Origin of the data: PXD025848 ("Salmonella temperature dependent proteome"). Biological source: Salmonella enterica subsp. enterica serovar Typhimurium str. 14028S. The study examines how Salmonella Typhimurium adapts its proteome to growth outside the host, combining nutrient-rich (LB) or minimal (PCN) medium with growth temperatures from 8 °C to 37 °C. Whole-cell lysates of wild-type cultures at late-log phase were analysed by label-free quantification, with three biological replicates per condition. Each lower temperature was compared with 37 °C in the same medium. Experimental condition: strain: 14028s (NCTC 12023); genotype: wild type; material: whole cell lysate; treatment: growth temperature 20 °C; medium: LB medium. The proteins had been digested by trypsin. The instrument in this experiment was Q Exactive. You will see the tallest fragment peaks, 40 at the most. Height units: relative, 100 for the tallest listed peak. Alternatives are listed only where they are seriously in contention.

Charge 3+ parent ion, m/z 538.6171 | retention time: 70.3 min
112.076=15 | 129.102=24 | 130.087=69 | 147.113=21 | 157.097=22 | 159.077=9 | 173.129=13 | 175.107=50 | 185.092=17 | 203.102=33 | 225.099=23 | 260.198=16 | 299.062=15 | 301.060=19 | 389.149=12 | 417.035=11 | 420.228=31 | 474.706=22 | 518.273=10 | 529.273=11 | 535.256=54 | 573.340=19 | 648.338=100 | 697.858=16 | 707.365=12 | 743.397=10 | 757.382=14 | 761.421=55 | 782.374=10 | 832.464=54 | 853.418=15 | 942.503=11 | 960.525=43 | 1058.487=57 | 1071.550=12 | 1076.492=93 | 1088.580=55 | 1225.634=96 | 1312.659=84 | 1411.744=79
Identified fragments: 129.102 [y1-H2O] | 130.087 [y1-NH3] | 147.113 [y1] | 175.107 [a2] | 185.092 [b2-H2O] | 203.102 [b2] | 225.099 [SH internal] | 260.198 [y2] | 389.149 [IDC(+57.02) internal] | 420.228 [y3] | 535.256 [y4] | 648.338 [y5] | 697.858 [y12-NH3++] | 761.421 [y6] | 782.374 [b7] | 832.464 [y7] | 853.418 [b8] | 942.503 [y8-H2O] | 960.525 [y8] | 1071.550 [y9-NH3] | 1088.580 [y9] | 1225.634 [y10] | 1312.659 [y11] | 1411.744 [y12]
Assignment: TTVSHQQALIDC(+57.02)LK
How sure: confident, 99%
Alternatives: n/a
Error: +3.2 ppm | Intensity explained: 74% | Bonds covered: 12 of 13 | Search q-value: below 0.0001